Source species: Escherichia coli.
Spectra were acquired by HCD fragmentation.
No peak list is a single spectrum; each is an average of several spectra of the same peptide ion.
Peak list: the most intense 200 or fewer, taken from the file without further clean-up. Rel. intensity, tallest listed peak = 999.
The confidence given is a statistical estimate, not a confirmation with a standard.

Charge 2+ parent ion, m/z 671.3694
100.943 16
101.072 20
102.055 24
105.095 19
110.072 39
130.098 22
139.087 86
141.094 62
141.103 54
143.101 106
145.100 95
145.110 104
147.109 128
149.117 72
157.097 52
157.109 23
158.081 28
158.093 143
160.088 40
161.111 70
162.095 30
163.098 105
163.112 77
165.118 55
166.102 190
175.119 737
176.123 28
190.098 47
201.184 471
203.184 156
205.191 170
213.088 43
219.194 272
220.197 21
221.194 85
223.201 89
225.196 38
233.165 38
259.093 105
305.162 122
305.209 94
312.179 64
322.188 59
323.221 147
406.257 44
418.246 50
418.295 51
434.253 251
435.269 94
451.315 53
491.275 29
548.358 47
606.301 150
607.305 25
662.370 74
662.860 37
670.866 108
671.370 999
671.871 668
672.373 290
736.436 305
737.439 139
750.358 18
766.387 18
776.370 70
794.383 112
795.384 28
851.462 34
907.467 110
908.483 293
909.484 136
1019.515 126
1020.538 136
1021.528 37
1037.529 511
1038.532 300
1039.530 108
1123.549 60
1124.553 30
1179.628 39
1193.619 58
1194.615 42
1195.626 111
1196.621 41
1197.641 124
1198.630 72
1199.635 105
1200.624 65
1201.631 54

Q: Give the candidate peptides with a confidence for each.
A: (+304.21)-EGDSTILFR 99%

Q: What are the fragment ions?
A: prec²⁺ (671.370); y1 (175.119); prec²⁺ iso1 (671.871); y6 (736.436); y8 (908.483); prec²⁺ iso2 (672.373); b1 (434.253); b3 (606.301); y1-NH3 (158.093); y6 iso1 (737.439); b7 (1020.538); y8 iso1 (909.484); y2-NH3 (305.162); b5 (794.383); b6 (907.467); y3 (435.269); cleaved tag (305.209); prec-H2O²⁺ (662.370); b5-H2O (776.370); y2 (322.188); y3-NH3 (418.246); y4 (548.358); a1 (406.257); prec-NH3²⁺ (662.860); b7 iso1 (1021.528); y7 (851.462); b2 (491.275); y1 iso1 (176.123); b5 iso1 (795.384); b3 iso1 (607.305); immonium E (102.055); y1-H2O (157.109); a5 (766.387)

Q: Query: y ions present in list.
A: y1, y2, y3, y4, y6, y7 and y8.

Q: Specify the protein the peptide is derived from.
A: Uncharacterized protein YbjX (ybjX, P75829), residues 165 to 173.

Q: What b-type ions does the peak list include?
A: b1, b2, b3, b5, b6 and b7.